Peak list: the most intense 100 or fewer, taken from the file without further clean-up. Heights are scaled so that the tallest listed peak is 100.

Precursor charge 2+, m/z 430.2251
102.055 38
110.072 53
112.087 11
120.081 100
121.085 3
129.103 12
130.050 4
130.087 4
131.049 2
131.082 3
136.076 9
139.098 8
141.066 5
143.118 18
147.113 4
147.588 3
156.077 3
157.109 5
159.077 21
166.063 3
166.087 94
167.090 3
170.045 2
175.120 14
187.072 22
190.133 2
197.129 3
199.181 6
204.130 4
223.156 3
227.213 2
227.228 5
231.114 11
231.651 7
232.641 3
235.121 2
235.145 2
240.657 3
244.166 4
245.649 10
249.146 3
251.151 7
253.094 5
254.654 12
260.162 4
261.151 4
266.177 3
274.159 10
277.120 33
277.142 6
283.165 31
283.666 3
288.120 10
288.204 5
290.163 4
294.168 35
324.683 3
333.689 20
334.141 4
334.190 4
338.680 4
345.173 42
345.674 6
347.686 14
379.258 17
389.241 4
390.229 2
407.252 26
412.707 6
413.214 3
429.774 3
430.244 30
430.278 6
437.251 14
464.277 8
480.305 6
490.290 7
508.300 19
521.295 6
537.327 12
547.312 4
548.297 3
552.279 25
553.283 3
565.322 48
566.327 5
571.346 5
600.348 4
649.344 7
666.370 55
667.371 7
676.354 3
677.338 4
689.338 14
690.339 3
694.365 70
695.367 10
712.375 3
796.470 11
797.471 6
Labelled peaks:
  166.087 y(1) +F
  294.168 b(2) +RH
  407.252 b(3) +L
  508.300 b(4) +T
  254.654 b(4)²⁺
  565.322 b(5) +G
  283.165 b(5)²⁺
  694.365 b(6) +E
  347.686 b(6)²⁺
  277.120 y(2)-H2O
  334.141 y(3)-H2O
  277.142 b(2)-NH3
  389.241 b(3)-H2O
  390.229 b(3)-NH3
  490.290 b(4)-H2O
  245.649 b(4)-H2O²⁺
  547.312 b(5)-H2O
  548.297 b(5)-NH3
  274.159 b(5)-H2O²⁺
  676.354 b(6)-H2O
  677.338 b(6)-NH3
  338.680 b(6)-H2O²⁺
  379.258 a(3)
  480.305 a(4)
  537.327 a(5)
  666.370 a(6)
  131.082 int. TG-CO
  141.066 int. TG-H2O
  159.077 int. TG
  187.072 int. GE
  223.156 int. HL-CO
  251.151 int. HL
  288.120 int. TGE
  102.055 immonium E
  110.072 immonium H
  112.087 immonium R-NH3
  120.081 immonium F
  121.085 immonium F isotope
  167.090 y(1) isotope
  283.666 b(5)²⁺ isotope
  566.327 b(5) isotope
  667.371 a(6) isotope
  695.367 b(6) isotope
ID: RHLTGEF
Conf.: strong, 95%
Modifications: none | Chemical formula: C38H58N12O11 | Monoisotopic mass: 858.4348 Da | Intensity explained: 67% | Cleavages seen: 5 of 6 | Protein match: GTP-binding nuclear protein Ran (ran, P79735) | Position in protein: 28-34

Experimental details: Sample from Danio rerio. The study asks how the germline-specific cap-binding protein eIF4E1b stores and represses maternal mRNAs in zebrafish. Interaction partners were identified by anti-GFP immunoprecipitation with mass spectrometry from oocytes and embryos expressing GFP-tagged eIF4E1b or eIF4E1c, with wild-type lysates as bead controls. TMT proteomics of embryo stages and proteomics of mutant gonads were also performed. Peptides were generated by digestion with trypsin. MS/MS fragmentation: HCD.